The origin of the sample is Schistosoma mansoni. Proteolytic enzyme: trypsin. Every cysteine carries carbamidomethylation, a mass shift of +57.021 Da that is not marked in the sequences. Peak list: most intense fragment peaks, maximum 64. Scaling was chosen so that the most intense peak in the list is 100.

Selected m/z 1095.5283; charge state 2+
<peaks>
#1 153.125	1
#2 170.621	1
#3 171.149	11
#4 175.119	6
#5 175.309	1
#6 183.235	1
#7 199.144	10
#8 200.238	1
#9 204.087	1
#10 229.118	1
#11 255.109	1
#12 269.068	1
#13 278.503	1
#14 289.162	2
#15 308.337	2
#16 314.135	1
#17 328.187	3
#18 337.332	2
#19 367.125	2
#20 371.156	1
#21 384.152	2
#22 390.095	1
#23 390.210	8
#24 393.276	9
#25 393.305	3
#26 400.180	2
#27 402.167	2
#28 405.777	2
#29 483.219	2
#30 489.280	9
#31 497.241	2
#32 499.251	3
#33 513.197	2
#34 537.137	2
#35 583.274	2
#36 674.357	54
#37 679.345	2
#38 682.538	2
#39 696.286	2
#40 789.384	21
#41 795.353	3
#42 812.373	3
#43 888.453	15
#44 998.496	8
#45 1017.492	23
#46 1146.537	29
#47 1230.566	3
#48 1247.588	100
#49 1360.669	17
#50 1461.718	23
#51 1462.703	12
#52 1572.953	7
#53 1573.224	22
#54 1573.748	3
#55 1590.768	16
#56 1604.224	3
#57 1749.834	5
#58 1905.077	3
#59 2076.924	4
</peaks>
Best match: VVENGTETITEEVDGQVTNR (prob. 0.99)
Formula: C89H148N26O38
Theoretical neutral mass: 2189.0448 Da
Taxon: Schistosoma mansoni
Neutral mass: 2189.042 Da
Explained peaks: 175.119 y1, 289.162 y2, 390.210 y3, 489.280 y4, 674.357 y6, 789.384 y7, 888.453 y8, 1017.492 y9, 1146.537 y10, 1247.588 y11, 1360.669 y12, 1461.718 y13, 1590.768 y14, 199.144 b2, 328.187 b3, 499.251 b5, 1230.566 y11-NH3, 583.274 b6-NH3, 812.373 b8-H2O, 171.149 a2, 229.118 VE internal, 400.180 VENG internal